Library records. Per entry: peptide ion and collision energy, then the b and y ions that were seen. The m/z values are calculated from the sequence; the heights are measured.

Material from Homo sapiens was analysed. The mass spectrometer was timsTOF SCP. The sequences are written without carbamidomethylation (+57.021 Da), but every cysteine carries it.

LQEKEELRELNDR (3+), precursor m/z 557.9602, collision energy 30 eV
242.150; 17 "b2+"
371.193; 28 "b3+"
404.189; 18 "y3+"
458.254; 37 "y7++"
499.287; 22 "b4+"
513.783; 9 "b8++"
517.273; 4 "y4+"
522.775; 19 "y8++"
578.304; 9 "b9++"
587.297; 34 "y9++"
628.330; 9 "b5+"
646.315; 4 "y5+"
651.344; 52 "y10++"
715.865; 100 "y11++"
749.381; 2 "b12++"
757.373; 11 "b6+"
779.895; 38 "y12++"
870.457; 13 "b7+"

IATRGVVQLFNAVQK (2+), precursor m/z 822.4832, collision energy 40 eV
374.240; 61 "y3+"
445.277; 100 "y4+"
697.436; 53 "b7+"
706.388; 68 "y6+"
825.494; 93 "b8+"
938.578; 31 "b9+"
1085.647; 84 "b10+"
1369.795; 81 "b13+"

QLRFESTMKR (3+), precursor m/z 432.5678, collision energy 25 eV
303.214; 28 "y2+"
311.671; 62 "y5++"
434.254; 30 "y3+"
527.777; 36 "y8++"
535.302; 48 "y4+"
545.319; 55 "b4+"
584.319; 100 "y9++"
622.334; 63 "y5+"
674.362; 42 "b5+"
751.377; 31 "y6+"
761.394; 28 "b6+"
862.442; 27 "b7+"

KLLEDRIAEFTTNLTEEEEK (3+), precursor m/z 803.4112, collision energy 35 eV
276.155; 81 "y2+"
405.198; 64 "y3+"
663.283; 82 "y5+"
764.331; 50 "y6+"
766.409; 74 "b13++"
822.951; 87 "b14++"
905.447; 56 "y15++"
937.997; 100 "b16++"
962.960; 77 "y16++"
991.458; 44 "y8+"
1027.482; 50 "y17++"
1068.605; 58 "b9+"
1084.024; 83 "y18++"

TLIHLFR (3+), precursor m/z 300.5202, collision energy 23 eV
286.669; 87 "y4++"
322.187; 58 "y2+"
435.271; 54 "y3+"
572.330; 100 "y4+"
685.414; 52 "y5+"

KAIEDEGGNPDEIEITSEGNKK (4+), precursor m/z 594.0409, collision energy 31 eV
223.640; 35 "y4++"
275.208; 28 "y2+"
313.223; 18 "b3+"
372.182; 25 "b7++"
382.201; 23 "y7++"
389.251; 25 "y3+"
442.266; 47 "b4+"
446.272; 38 "y4+"
503.264; 31 "y9++"
557.293; 87 "b5+"
559.806; 56 "y10++"
575.315; 48 "y5+"
624.328; 32 "y11++"
662.347; 25 "y6+"
681.841; 42 "y12++"
686.336; 20 "b6+"
730.367; 100 "y13++"
743.357; 17 "b7+"
763.394; 58 "y7+"
787.389; 19 "y14++"
800.378; 55 "b8+"
815.900; 25 "y15++"
844.410; 10 "y16++"
876.479; 8 "y8+"
914.421; 40 "b9+"
1005.521; 51 "y9+"
1011.474; 23 "b10+"
1118.605; 18 "y10+"
1247.648; 17 "y11+"
1362.675; 6 "y12+"

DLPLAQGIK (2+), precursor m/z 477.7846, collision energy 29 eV
229.118; 35 "b2+"
260.197; 19 "y2+"
317.218; 40 "y3+"
439.255; 26 "b4+"
516.314; 25 "y5+"
629.398; 43 "y6+"
726.451; 100 "y7+"